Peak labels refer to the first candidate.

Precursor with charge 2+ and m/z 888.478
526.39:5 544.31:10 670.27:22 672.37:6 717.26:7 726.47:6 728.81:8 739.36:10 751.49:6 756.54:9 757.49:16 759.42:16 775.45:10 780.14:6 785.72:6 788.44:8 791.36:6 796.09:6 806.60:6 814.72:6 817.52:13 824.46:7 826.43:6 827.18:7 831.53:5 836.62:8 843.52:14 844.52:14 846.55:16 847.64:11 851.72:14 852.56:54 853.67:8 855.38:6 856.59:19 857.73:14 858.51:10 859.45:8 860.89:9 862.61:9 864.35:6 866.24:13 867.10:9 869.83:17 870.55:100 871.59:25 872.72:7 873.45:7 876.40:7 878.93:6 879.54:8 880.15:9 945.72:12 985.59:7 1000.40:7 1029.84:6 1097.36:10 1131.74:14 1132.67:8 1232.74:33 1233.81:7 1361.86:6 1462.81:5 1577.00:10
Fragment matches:
759.42 y7
846.55 y8 +S
945.72 y9 +V
1131.74 y11 +GE
1232.74 y12 +T
1361.86 y13 +E
1462.81 y14 +T
1577.00 y15 +N
852.56 y16^2+ +K
544.31 b5
831.53 b8 +TGE
672.37 y13-18^2+
526.39 b5-18
879.54 precursor-18^2+
847.64 y8 M+1
1132.67 y11 M+1
1233.81 y12 M+1
Suggested sequence: AKNTETGEVSELVATVK (90%)
Modified residues: none
Theoretical neutral mass: 1774.9313 Da
Bonds covered: 9 of 16
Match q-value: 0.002
From protein: Glycine zipper family protein (JK351_18780, A0A8T5C5V1)
Residues: 67-83
Precursor neutral mass: 1774.941 Da

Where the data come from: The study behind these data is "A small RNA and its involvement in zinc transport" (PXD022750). In terms of species, the sample is from Haloferax volcanii. Sample conditions: strain: H66; genotype: wild type; material: cells; extract: cytosolic fraction; medium: Hv-Ca medium with uracil; time: exponential phase (OD650 0.6-0.74). The peptides result from digestion with trypsin. MS/MS on LTQ Orbitrap Velos, fragmentation by CID. Fragment masses are of low resolution, good to about 0.5 m/z.